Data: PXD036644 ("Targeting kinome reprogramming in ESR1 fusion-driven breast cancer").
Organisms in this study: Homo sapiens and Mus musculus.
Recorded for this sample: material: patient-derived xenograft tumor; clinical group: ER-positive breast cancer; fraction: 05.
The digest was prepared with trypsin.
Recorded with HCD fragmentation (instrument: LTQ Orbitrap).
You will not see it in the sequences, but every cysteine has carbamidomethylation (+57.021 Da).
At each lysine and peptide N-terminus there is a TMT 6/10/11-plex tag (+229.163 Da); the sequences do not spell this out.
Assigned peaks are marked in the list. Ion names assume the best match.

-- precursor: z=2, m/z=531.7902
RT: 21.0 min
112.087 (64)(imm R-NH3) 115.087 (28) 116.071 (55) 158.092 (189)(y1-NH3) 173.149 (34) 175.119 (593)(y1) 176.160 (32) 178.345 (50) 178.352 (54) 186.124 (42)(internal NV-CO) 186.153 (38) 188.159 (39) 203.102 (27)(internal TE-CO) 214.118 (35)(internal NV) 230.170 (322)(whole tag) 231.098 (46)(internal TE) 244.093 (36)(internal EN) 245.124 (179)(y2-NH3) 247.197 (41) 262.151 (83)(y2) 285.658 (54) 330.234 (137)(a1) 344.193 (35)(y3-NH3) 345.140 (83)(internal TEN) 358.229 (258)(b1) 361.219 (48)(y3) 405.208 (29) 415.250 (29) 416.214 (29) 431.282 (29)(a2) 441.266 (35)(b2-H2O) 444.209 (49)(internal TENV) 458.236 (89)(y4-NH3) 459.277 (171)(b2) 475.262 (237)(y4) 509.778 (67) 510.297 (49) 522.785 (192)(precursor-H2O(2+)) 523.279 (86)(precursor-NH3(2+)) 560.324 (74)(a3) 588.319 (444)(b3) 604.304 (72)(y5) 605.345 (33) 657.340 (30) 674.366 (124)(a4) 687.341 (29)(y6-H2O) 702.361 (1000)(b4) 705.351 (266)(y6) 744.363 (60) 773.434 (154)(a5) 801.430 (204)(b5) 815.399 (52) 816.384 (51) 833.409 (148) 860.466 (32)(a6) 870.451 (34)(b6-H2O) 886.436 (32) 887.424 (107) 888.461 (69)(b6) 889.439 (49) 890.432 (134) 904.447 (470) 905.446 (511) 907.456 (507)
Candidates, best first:
* QTENVSR, probability 0.99
Modified residues: only the fixed ones | Precursor error: -0.9 ppm | Bond coverage: 6 of 6 | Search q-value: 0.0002 | Taxon: Homo sapiens